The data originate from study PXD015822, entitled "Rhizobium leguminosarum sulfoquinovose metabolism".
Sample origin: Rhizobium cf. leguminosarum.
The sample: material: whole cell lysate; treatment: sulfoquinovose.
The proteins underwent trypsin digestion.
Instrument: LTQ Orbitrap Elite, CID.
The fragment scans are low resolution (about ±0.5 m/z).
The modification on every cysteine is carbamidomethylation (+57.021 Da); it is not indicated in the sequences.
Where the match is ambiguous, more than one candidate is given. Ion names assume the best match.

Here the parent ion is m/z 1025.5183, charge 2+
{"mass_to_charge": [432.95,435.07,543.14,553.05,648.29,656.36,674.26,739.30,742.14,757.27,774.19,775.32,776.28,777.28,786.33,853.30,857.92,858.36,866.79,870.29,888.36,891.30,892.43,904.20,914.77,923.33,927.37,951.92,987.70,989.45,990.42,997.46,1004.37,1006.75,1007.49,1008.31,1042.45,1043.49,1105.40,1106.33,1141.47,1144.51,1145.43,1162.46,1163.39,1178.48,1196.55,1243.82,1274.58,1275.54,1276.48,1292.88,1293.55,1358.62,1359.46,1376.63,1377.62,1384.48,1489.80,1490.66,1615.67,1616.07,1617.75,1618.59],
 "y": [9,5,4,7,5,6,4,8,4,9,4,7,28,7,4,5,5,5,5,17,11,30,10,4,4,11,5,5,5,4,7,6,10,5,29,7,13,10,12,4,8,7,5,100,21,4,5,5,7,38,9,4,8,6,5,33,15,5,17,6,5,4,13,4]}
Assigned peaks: 435.07 -> y_3 | 648.29 -> y_5 | 776.28 -> y_7 | 891.30 -> y_8 | 1004.37 -> y_9 | 1105.40 -> y_10 | 1162.46 -> y_11 | 1275.54 -> y_12 | 1376.63 -> y_13 | 1489.80 -> y_14 | 1617.75 -> y_16 | 923.33 -> y_18(2+) | 951.92 -> y_19(2+) | 432.95 -> b_4 | 674.26 -> b_7 | 775.32 -> b_8 | 888.36 -> b_9 | 1274.58 -> b_13 | 1615.67 -> b_17 | 1144.51 -> y_11-18 | 1358.62 -> y_13-18 | 543.14 -> b_6-18 | 656.36 -> b_7-18 | 757.27 -> b_8-18 | 870.29 -> b_9-18 | 927.37 -> b_10-18 | 1141.47 -> b_12-18 | 777.28 -> y_7 M+1 | 892.43 -> y_8 M+1 | 1106.33 -> y_10 M+1 | 1163.39 -> y_11 M+1 | 1276.48 -> y_12 M+1 | 1359.46 -> y_13-18 M+1 | 1377.62 -> y_13 M+1 | 1490.66 -> y_14 M+1 | 1618.59 -> y_16 M+1
Possible sequences:
- FGLN[Deamidated]GALTIGTLDGANVEMR 95%
Mods: deamidation on N4
Chemical formula: C88H144N24O30S
Theoretical neutral mass: 2049.0201 Da
Precursor error: +1.0 ppm
Explained intensity: 73%
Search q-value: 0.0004
Observed mass: 2049.022 Da
Residues whose order the peaks leave open: L3-N4, G5-A6, G14-A15, N16-V17, E18-R20